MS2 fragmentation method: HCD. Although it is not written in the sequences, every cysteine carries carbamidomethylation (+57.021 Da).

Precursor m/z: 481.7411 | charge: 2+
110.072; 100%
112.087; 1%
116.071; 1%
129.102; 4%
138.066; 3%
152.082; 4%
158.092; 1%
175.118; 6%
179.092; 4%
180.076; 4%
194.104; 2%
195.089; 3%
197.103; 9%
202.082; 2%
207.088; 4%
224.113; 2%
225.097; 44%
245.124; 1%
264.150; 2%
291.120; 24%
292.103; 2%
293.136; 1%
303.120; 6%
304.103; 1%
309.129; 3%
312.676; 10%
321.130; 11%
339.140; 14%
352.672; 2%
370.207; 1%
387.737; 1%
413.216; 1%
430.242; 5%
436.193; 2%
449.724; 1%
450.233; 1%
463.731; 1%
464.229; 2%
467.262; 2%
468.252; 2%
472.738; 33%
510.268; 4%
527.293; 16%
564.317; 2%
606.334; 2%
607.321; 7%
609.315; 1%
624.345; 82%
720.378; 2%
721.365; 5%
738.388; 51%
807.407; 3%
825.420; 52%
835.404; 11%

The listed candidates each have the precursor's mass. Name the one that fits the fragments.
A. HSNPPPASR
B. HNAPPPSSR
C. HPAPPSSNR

A, which is HSNPPPASR. Ion matches (b and y): 12 for A, 3 for B and 3 for C.

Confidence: 99%
Identified fragments:
110.072,H immonium
112.087,R-17 immonium
158.092,y1-17
175.118,y1
197.103,a2
202.082,int(SN)
207.088,b2-18
225.097,b2
245.124,y2-17
264.150,y5^2
312.676,y6^2
321.130,b3-18
339.140,b3
413.216,y8^2
430.242,y4
436.193,b4
450.233,int(PPPAS)
472.738,precursor-18^2
510.268,y5-17
527.293,y5
606.334,y6-18
607.321,y6-17
624.345,y6
720.378,y7-18
721.365,y7-17
738.388,y7
807.407,y8-18
825.420,y8